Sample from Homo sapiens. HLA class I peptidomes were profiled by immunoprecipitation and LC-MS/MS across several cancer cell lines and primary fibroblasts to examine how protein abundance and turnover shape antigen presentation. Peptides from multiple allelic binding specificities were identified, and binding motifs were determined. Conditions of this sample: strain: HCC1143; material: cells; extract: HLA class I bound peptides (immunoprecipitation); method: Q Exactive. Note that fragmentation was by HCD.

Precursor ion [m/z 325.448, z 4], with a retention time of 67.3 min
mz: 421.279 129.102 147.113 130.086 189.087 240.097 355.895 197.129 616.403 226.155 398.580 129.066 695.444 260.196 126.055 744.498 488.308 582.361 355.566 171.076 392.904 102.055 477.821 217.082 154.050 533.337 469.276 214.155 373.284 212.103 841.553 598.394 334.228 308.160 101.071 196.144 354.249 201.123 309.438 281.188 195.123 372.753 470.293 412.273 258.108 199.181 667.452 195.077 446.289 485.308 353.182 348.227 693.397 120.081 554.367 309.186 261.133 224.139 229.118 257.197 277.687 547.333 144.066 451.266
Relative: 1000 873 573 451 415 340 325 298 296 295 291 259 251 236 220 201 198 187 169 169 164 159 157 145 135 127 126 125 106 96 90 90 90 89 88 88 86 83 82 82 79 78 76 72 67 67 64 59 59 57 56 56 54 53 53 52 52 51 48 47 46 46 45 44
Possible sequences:
1) SEQLPKKDIIK: 99%
Modifications: none
Chemical formula: C58H103N15O18
Calculated mass: 1297.7606 Da
Explained intensity: 67%
Cleavages seen: 9 of 10
Protein match: Peptidyl-prolyl cis-trans isomerase FKBP3 (FKBP3, Q00688)
Species: Homo sapiens
Measured neutral mass: 1297.763 Da
Residues the ladder does not order: S1-E2
Explained peaks: 421.279 y7^2, 129.102 y1-H2O, 147.113 y1, 130.086 y1-NH3, 189.087 a2, 240.097 int EQ-H2O, 616.403 y5, 226.155 int PK, 695.444 int PKKDII, 260.196 y2, 744.498 y6, 488.308 y4, 582.361 int PKKDI, 102.055 immonium E, 477.821 y8^2, 217.082 b2, 533.337 y9-NH3^2, 469.276 int PKKD, 373.284 y3, 841.553 y7, 598.394 y5-H2O, 101.071 immonium Q, 354.249 int PKK, 201.123 int DI-CO, 281.188 y7^3, 372.753 y6^2, 470.293 y4-H2O, 412.273 y7-H2O^2, 258.108 int EQ, 485.308 int KKDI, 229.118 int DI, 257.197 int KK